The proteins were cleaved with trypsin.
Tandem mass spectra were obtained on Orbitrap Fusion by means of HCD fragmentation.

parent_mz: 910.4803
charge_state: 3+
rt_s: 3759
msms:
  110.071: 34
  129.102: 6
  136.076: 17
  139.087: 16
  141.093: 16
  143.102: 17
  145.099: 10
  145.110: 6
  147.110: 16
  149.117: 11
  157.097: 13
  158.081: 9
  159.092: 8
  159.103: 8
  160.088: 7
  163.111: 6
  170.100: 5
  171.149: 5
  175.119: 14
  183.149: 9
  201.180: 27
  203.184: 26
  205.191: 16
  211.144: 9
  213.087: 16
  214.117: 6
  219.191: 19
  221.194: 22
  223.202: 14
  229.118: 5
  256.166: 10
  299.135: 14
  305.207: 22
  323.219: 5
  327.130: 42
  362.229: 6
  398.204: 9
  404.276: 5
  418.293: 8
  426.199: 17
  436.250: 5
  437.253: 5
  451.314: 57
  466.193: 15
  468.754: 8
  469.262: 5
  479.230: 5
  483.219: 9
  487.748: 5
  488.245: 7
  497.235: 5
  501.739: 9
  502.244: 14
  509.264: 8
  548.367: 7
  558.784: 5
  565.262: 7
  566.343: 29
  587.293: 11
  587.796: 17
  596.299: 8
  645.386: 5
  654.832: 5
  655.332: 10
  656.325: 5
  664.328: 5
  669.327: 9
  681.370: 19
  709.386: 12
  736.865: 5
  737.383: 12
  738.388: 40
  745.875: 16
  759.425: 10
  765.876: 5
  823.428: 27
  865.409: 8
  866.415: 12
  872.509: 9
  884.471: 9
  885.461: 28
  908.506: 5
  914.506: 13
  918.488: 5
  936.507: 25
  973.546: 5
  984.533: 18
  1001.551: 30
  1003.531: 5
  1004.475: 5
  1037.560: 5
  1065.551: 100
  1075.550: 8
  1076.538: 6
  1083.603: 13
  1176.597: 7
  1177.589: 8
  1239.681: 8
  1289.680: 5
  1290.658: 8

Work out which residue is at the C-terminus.
Lysine, symbol K.

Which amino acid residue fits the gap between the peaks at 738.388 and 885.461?
The interval measures 147.073 and matches phenylalanine (F), residue mass 147.068.

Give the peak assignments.
256.166 int VGV; 327.130 int PDN; 362.229 b1; 426.199 int PDNV; 451.314 y1; 483.219 int PDNVG; 509.264 b2; 566.343 y2; 596.299 b3; 645.386 b4-CH4SO; 681.370 y3; 709.386 b4; 738.388 y4; 759.425 b5-CH4SO; 823.428 b5; 872.509 b6-CH4SO; 885.461 y5; 918.488 b6-H2O; 936.507 b6; 984.533 y6; 1001.551 b7-CH4SO; 1037.560 a7; 1065.551 b7; 1083.603 y7; 1239.681 y9

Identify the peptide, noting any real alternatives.
(itraq8)-GM(ox)SLNLEPDNVGVVVFGN(deam)DK(itraq8)
Confidence: almost certain, 99%

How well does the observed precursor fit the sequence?
Error -0.5 ppm vs. calculated m/z 910.4807.

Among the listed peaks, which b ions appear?
b1, b2, b3, b4, b5, b6 and b7.